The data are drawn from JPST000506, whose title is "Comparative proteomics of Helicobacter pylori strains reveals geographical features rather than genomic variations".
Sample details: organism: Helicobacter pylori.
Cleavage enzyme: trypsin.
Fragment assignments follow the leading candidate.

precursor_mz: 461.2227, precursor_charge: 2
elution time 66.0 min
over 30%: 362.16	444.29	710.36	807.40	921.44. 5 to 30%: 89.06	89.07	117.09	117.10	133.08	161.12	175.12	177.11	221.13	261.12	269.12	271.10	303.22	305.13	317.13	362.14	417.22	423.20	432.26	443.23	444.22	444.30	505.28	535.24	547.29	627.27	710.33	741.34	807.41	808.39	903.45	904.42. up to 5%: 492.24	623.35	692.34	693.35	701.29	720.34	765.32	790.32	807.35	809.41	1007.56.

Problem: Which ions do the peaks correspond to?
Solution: 175.12 [y1 +R], 303.22 [y2 +K], 432.26 [y3 +E], 547.29 [y4 +D], 710.33 [y5 +Y], 807.40 [y6 +P], 692.34 [y5-H2O], 921.44 [precursor]

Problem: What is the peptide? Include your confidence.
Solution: NPYDEKR - very strong, 99%

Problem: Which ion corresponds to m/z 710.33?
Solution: That's y5 at m/z 710.33, in other words the last 5 residues (YDEKR), charge 1+.